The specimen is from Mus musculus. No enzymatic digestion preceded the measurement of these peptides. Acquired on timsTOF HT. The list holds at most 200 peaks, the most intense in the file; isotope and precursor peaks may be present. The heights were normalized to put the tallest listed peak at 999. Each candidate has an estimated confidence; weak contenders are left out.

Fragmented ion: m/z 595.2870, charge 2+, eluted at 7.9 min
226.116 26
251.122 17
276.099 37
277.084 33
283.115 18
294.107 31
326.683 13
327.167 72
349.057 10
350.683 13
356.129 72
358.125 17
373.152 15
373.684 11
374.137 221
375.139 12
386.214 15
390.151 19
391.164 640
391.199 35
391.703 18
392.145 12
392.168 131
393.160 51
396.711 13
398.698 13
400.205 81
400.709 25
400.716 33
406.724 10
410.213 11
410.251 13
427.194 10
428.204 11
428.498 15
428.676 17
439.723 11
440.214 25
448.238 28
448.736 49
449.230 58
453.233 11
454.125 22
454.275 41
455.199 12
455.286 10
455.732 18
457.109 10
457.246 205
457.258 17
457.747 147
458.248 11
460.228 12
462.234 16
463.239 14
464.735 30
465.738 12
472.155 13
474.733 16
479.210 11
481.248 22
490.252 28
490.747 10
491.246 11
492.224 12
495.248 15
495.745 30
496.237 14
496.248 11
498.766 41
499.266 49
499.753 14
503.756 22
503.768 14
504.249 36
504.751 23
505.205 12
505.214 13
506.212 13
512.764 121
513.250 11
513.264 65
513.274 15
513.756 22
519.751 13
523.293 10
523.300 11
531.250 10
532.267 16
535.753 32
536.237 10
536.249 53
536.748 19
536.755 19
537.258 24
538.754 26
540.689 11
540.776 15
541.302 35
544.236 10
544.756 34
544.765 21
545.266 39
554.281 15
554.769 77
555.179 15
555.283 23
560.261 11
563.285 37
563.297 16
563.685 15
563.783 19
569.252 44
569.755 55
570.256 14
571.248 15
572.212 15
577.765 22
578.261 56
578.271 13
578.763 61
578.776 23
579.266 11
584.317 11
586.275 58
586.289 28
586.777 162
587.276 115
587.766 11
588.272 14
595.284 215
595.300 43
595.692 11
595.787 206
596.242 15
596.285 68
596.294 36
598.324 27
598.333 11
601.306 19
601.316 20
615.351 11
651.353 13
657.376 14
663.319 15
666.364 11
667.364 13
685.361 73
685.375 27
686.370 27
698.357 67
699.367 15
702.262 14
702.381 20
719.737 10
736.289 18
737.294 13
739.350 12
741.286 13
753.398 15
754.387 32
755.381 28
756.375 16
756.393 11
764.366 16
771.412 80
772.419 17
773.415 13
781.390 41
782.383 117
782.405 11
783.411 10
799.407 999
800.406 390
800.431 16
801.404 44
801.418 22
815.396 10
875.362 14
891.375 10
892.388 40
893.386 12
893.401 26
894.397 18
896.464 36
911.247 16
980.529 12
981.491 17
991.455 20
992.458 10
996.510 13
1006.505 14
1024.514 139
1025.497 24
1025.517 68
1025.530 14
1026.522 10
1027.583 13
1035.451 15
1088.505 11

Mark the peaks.
226.12: internal-PQ
276.10: y2-18
277.08: y2-17
294.11: y2
327.17: y3-64
373.15: y3-18
374.14: y3-17
375.14: y3-17 M+1
391.16: y3
391.20: b8-18^2
391.70: b8-18^2 M+1
400.21: b8^2
400.71: b8^2 M+1
427.19: internal-SNPQ
439.72: b9-18^2
440.21: b9-17^2
448.74: b9^2
454.28: b4
496.24: y9^2
503.76: b10-18^2
504.25: b10-17^2
504.75: b10-17^2 M+1
505.21: y4
512.76: b10^2
513.26: b10^2 M+1
523.30: b5-18
535.75: y10-18^2
536.25: y10-17^2
536.75: y10-17^2 M+1
536.76: y10-17^2 M+1
537.26: y10-17^2 M+2
541.30: b5
544.77: y10^2
563.29: precursor-64^2
563.78: precursor-64^2 M+1
584.32: internal-PVRSGS
586.28: precursor-18^2
586.78: precursor-17^2
587.28: precursor-17^2 M+1
595.28: precursor^2
595.79: precursor^2 M+1
596.29: precursor^2 M+2
596.29: precursor^2 M+2
598.32: b6
685.36: b7
686.37: b7 M+1
736.29: y7
737.29: y7 M+1
771.41: a8
772.42: a8 M+1
781.39: b8-18
782.38: b8-17
799.41: b8
800.41: b8 M+1
801.40: b8 M+2
875.36: y8-17
892.39: y8
893.39: y8 M+1
896.46: b9
991.46: y9
992.46: y9 M+1
1006.51: b10-18
1024.51: b10
1025.52: b10 M+1
1026.52: b10 M+2
1088.51: y10

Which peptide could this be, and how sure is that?
- TPVRSGSNPQM(+15.99), probability 0.99

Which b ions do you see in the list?
b4, b5, b6, b7, b8, b9 and b10.

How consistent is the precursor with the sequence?
Taking 595.2851 as the calculated m/z, the error equals +3.1 ppm.

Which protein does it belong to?
Islet amyloid polypeptide (Iapp, P12968), residues 24 to 34.

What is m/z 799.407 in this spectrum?
m/z 799.407 is due to b8, that is, the first 8 residues (TPVRSGSN), charge 1+.